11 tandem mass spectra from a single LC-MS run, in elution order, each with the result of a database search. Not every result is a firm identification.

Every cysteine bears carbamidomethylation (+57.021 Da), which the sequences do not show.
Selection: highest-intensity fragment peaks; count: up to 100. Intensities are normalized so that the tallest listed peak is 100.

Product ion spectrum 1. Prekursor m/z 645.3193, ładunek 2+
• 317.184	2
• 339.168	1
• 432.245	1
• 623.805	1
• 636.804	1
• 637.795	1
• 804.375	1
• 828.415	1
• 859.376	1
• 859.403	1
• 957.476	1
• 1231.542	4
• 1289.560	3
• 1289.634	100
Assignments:
* 432.245 = y4
* 804.375 = y8
* 957.476 = b9
* 636.804 = prec-NH3++
* 1289.634 = prec
Putative peptide: TLDRDGAEVADK 0.90
Precursor mass error: -1.4 ppm

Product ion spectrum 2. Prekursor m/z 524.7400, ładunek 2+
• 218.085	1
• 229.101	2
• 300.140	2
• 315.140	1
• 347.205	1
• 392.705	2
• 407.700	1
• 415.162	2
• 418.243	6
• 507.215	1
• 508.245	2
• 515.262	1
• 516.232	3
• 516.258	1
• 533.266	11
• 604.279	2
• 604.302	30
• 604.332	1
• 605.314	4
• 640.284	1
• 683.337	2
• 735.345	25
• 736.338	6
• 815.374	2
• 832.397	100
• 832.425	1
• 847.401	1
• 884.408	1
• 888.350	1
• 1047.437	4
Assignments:
* 347.205 = y3
* 418.243 = y4
* 533.266 = y5
* 604.302 = y6
* 735.345 = y7
* 832.397 = y8
* 515.262 = y5-H2O
* 815.374 = y8-NH3
* 407.700 = y8-H2O++
* 516.232 = prec-NH3++
* 229.101 = int(PM)
* 300.140 = int(PMA)
* 415.162 = int(PMAD)
Putative peptide: SEPMADATAR 0.99
Precursor mass error: -0.1 ppm

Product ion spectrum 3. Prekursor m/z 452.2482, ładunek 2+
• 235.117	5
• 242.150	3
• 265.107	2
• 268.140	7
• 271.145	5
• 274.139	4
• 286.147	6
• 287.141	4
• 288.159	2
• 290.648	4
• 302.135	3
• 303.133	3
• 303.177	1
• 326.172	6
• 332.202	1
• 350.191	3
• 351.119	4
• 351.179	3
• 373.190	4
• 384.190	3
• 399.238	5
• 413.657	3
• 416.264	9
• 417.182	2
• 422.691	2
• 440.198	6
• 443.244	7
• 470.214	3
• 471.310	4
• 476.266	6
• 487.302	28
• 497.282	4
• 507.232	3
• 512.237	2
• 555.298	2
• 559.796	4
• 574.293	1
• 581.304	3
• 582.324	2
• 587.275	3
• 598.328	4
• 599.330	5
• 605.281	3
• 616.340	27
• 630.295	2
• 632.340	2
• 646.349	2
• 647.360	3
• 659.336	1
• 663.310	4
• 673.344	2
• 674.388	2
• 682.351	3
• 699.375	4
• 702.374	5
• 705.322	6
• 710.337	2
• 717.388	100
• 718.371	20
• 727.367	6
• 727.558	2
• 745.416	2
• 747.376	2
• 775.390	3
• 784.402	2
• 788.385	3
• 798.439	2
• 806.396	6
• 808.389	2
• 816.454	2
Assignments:
* 303.177 = y2
* 416.264 = y3
* 487.302 = y4
* 616.340 = y5
* 717.388 = y6
* 816.454 = y7
* 288.159 = b3
* 286.147 = y2-NH3
* 399.238 = y3-NH3
* 598.328 = y5-H2O
* 699.375 = y6-H2O
* 350.191 = y6-H2O++
* 798.439 = y7-H2O
* 443.244 = prec-H2O++
* 242.150 = int(LQ)
* 302.135 = int(TEA)
Putative peptide: SVTEALQR 0.99
Precursor mass error: -0.3 ppm

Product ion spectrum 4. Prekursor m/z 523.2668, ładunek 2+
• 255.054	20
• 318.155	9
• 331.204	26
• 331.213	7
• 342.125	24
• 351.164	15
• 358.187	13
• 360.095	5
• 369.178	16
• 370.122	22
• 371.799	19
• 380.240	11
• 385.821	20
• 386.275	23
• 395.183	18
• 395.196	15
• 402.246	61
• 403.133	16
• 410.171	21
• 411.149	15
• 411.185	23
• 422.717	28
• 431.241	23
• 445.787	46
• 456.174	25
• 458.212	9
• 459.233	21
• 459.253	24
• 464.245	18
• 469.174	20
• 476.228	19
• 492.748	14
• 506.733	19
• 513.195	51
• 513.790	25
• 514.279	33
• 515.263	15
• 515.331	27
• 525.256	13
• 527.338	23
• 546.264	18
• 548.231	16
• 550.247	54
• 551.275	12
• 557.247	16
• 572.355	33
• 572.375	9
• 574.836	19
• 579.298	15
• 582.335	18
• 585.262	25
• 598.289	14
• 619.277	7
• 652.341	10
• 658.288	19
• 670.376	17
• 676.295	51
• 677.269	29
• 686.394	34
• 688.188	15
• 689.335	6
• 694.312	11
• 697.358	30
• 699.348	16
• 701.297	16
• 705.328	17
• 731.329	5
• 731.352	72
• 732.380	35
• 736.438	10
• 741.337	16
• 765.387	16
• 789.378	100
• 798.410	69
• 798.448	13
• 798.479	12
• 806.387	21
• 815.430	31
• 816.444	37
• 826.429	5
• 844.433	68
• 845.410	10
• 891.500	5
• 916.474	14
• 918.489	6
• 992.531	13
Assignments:
* 331.213 = y3
* 402.246 = y4
* 515.331 = y5
* 572.355 = y6
* 686.394 = y7
* 815.430 = y8
* 916.474 = y9
* 798.410 = y8-NH3
* 342.125 = b3-H2O
* 456.174 = b4-H2O
* 513.195 = b5-H2O
Putative peptide: ETENGLAGVR 0.99
Precursor mass error: -0.9 ppm

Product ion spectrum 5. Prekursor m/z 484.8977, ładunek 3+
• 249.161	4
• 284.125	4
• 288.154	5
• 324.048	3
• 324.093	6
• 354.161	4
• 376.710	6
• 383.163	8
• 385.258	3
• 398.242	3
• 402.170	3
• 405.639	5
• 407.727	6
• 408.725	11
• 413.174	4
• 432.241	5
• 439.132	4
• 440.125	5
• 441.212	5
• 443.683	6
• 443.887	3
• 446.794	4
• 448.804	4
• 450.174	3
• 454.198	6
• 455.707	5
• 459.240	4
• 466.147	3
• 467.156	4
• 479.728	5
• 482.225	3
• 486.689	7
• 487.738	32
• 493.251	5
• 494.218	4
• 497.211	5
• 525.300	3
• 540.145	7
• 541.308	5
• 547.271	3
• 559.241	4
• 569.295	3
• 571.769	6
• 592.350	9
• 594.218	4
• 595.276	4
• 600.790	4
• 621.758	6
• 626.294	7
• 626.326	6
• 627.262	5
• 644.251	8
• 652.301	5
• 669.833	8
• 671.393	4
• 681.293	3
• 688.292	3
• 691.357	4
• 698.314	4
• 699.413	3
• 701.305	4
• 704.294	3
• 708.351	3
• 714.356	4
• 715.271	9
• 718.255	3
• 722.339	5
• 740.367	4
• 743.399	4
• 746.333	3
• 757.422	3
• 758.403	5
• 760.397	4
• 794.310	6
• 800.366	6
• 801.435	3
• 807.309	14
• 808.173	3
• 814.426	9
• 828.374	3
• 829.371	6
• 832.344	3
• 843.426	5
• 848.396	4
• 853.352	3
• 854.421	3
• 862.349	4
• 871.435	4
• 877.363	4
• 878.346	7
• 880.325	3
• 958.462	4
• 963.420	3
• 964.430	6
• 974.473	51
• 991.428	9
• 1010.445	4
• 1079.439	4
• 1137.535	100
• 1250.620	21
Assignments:
* 699.413 = y6
* 814.426 = y7
* 407.727 = y7++
* 974.473 = y8
* 487.738 = y8++
* 1137.535 = y9
* 1250.620 = y10
* 525.300 = y5-H2O
* 288.154 = a3
* 284.125 = int(PDA)
Putative peptide: DSLYCDRPDALK 0.90
Precursor mass error: -0.1 ppm

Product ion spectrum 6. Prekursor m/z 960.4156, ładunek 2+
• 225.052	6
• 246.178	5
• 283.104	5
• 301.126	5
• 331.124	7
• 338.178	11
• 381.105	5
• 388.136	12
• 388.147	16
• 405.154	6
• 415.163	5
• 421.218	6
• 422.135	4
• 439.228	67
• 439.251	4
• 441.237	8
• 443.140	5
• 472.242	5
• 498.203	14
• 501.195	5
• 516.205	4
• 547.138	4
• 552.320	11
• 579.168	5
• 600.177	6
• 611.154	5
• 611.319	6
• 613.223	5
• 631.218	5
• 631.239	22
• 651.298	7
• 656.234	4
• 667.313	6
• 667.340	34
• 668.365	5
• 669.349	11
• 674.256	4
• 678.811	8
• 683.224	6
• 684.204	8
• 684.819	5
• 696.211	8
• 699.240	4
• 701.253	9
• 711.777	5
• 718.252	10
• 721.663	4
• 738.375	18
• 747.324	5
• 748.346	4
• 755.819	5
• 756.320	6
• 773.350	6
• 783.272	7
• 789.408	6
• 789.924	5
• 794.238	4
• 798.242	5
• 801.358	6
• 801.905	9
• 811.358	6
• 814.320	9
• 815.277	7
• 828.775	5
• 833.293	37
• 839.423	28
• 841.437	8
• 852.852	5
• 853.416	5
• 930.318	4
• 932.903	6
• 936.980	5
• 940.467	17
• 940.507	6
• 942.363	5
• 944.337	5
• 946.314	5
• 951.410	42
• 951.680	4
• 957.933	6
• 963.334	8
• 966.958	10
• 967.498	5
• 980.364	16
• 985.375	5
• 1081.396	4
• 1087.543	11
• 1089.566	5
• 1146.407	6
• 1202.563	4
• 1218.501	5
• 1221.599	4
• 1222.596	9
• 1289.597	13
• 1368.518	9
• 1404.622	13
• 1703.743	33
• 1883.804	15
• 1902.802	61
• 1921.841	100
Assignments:
* 338.178 = y2
* 439.228 = y3
* 552.320 = y4
* 667.340 = y5
* 738.375 = y6
* 839.423 = y7
* 940.467 = y8
* 1087.543 = y9
* 1202.563 = y10
* 1289.597 = y11
* 1404.622 = y12
* 1703.743 = y15
* 331.124 = b3
* 388.147 = b4
* 516.205 = b5
* 631.239 = b6
* 718.252 = b7
* 833.293 = b8
* 980.364 = b9
* 1081.396 = b10
* 1368.518 = b13
* 421.218 = y3-H2O
* 498.203 = b5-H2O
* 613.223 = b6-H2O
* 815.277 = b8-H2O
* 963.334 = b9-NH3
* 951.410 = prec-H2O++
Putative peptide: TDNGQDSDFTTADITYR 0.99
Precursor mass error: -0.7 ppm

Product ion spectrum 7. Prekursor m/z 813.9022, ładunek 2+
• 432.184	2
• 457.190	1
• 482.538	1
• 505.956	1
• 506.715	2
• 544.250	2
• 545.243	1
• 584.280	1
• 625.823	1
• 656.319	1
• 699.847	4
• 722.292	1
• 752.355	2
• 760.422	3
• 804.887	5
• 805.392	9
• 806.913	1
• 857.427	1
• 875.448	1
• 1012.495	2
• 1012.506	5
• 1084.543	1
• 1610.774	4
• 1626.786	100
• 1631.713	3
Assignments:
* 760.422 = y7
* 875.448 = y8
* 1012.495 = y9
* 656.319 = y12++
* 699.847 = y13++
* 752.355 = b7
* 857.427 = y8-H2O
* 804.887 = prec-H2O++
* 805.392 = prec-NH3++
* 1626.786 = prec
Putative peptide: EVSDLAHDNLMVAGR 0.90
Precursor mass error: +4.1 ppm

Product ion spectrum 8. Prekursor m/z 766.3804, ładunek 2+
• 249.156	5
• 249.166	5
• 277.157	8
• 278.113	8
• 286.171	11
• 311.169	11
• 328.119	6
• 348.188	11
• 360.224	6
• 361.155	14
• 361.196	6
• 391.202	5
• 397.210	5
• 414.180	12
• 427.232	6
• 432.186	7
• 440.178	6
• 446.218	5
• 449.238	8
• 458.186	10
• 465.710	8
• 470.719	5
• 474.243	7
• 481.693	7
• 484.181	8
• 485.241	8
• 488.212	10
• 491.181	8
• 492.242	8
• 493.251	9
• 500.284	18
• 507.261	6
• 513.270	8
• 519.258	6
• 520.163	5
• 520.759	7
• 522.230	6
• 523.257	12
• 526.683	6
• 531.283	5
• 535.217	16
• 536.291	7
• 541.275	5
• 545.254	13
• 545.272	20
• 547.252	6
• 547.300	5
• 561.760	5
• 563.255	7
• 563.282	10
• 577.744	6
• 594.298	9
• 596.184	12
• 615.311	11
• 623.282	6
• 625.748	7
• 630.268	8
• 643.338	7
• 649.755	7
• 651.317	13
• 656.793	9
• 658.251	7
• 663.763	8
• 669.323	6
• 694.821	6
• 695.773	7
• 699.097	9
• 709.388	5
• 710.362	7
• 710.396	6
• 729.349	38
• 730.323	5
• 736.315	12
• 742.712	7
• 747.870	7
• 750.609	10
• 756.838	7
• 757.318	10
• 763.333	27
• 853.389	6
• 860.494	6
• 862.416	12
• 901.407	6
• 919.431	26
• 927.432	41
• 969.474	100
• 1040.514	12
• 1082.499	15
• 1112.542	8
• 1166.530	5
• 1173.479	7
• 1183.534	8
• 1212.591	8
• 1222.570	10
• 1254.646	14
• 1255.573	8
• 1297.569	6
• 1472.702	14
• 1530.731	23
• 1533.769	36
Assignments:
* 969.474 = y8
* 485.241 = y8++
* 1040.514 = y9
* 520.759 = y9++
* 1254.646 = y11
* 278.113 = b2
* 391.202 = b3
* 492.242 = b4
* 563.282 = b5
* 547.300 = y4-H2O
* 545.272 = b5-H2O
* 862.416 = b8-H2O
Putative peptide: YNITAPYGSLNYR 0.90
Precursor mass error: -0.3 ppm
Likely co-fragmented peptide: YLATYGVDLCEAR (2+), giving b3 348.188, b4 449.238, b6 669.323, y6 763.333, y8 919.431, y10 1183.534

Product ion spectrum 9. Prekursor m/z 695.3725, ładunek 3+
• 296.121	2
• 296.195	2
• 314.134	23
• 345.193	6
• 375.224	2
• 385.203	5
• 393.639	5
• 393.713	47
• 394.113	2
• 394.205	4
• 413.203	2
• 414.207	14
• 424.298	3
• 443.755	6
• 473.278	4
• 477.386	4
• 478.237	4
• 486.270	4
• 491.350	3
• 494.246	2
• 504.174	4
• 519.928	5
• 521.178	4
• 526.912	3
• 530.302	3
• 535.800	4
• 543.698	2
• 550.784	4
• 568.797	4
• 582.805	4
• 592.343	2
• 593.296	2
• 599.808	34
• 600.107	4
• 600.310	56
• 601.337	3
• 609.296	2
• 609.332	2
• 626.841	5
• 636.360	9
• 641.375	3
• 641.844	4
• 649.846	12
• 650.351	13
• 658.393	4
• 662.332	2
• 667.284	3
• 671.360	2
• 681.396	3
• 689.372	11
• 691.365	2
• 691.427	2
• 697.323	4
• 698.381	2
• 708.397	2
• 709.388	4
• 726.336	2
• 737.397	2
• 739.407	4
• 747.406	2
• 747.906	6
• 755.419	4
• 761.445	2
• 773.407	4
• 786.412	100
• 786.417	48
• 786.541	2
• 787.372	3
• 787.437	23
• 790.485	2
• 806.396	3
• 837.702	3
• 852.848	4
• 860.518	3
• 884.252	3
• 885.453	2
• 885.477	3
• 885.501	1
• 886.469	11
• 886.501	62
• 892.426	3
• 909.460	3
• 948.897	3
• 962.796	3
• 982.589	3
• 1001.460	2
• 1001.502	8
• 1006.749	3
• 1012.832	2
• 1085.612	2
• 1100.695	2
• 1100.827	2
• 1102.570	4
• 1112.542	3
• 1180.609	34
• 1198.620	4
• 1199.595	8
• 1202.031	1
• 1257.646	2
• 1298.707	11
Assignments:
* 473.278 = y4
* 786.412 = y7
* 393.713 = y7++
* 885.477 = y8
* 1198.620 = y11
* 599.808 = y11++
* 747.406 = y14++
* 478.237 = b4
* 787.437 = b7
* 886.501 = b8
* 443.755 = b8++
* 600.310 = b11++
* 1298.707 = b12
* 649.846 = b12++
* 698.381 = b13++
* 671.360 = y6-H2O
* 1180.609 = y11-H2O
* 345.193 = b3-H2O
* 689.372 = prec-H2O+++
* 296.195 = int(PVV)
* 314.134 = int(PTD)
* 413.203 = int(SDIP)
* 650.351 = b12++ iso1
Putative peptide: KFSDIPVVPTDVPTDGQIR 0.90
Precursor mass error: +0.3 ppm

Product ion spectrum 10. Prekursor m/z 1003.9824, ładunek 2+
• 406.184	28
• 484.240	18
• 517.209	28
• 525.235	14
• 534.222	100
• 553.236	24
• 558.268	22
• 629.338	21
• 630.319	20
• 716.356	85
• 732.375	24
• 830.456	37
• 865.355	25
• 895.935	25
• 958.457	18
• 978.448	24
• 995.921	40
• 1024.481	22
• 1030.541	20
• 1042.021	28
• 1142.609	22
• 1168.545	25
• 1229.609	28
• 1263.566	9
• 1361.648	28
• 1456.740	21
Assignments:
* 629.338 = y5
* 716.356 = y6
* 1142.609 = y10
* 865.355 = b8
* 978.448 = b9
* 534.222 = b5-H2O
Putative peptide: AESTYPESLAELSPEDLR 0.60

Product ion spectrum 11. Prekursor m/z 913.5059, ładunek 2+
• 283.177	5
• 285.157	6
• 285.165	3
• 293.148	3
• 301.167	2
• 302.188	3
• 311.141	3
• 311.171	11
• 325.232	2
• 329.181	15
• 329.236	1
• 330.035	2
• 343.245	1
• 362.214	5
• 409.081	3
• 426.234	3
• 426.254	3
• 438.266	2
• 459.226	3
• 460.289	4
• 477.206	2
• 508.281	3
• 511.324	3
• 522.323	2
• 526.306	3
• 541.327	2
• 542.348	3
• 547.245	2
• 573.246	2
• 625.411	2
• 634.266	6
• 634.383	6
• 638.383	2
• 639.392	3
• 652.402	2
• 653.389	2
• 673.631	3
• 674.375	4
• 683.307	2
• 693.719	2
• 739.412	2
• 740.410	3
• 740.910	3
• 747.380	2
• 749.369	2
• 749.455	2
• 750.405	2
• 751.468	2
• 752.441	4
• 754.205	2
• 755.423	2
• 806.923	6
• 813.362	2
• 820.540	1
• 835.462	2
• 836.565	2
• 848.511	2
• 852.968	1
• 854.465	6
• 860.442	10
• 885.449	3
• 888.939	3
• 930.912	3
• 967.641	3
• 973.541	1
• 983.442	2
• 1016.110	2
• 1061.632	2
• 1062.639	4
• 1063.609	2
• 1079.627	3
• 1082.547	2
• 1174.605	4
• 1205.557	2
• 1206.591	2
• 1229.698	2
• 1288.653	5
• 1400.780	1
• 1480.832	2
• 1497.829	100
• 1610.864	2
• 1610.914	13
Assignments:
* 547.245 = y5
* 860.442 = y8
* 973.541 = y9
* 1174.605 = y11
* 1400.780 = y13
* 1497.829 = y14
* 1610.914 = y15
* 329.181 = b3
* 426.234 = b4
* 652.402 = b6
* 1079.627 = b10
* 740.410 = y14-H2O++
* 740.910 = y14-NH3++
* 311.171 = b3-H2O
* 634.383 = b6-H2O
* 835.462 = b8-H2O
* 1061.632 = b10-H2O
* 638.383 = int(PILSNI)
Putative peptide: NTIPILSNILLSAEGDR 0.99
Precursor mass error: +1.5 ppm

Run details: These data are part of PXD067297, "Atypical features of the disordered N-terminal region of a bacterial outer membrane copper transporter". The specimen is from Caulobacter vibrioides NA1000. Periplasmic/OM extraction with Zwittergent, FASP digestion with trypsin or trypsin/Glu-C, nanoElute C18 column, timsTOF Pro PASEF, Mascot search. Conditions of this sample: strain: NA1000; medium: PYE. Protease for the digest: trypsin. Tandem mass spectra were obtained on timsTOF Pro.